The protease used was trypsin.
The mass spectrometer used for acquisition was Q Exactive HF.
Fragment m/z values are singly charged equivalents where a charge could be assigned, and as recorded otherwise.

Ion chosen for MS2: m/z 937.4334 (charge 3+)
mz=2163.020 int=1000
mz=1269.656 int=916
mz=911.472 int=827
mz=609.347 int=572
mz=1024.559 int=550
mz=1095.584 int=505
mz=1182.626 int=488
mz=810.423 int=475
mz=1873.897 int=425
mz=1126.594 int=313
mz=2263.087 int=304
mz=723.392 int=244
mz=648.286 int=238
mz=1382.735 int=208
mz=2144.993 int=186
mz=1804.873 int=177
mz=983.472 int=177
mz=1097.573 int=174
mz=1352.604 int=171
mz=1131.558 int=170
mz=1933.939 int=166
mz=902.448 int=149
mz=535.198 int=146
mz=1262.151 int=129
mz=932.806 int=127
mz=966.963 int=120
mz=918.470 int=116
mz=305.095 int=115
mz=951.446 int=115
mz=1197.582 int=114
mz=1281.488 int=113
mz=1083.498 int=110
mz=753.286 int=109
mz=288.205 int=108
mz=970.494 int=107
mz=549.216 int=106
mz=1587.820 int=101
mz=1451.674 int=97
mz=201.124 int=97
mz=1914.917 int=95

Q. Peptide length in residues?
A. A total of 26 residues.

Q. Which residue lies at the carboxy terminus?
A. Arginine, written R.

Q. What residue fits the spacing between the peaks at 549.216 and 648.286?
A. Delta = 99.070; match: valine (V) (residue mass 99.068).

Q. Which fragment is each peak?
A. y2 (288.205); y5 (609.347); y6 (723.392); y7 (810.423); y8 (911.472); y9 (1024.559); y10 (1095.584); y11 (1182.626); y12 (1269.656); y13 (1382.735); y17(2+) (902.448); y18(2+) (966.963); y20 (2163.020); y21(2+) (1131.558); b2 (201.124); b5 (549.216); b6 (648.286); b12 (1281.488); y18-H2O (1914.917); y20-H2O (2144.993); int(SGC(cam)) (305.095)

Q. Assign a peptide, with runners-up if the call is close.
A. LSGC(cam)MVTEEGC(cam)GFLSSALTSNPSHLR - high

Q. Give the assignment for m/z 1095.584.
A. m/z 1095.584 is y10: the last 10 residues (ALTSNPSHLR), charge 1+.

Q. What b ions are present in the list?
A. b2, b5, b6 and b12.

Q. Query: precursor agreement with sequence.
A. Expected m/z 937.4351; deviation -1.8 ppm.

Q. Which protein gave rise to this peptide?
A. Uncharacterized protein isoform X1 (LOC110438442, A0AC58JCG3), residues 1093 to 1118 (not unique: other genes encoding it, 149).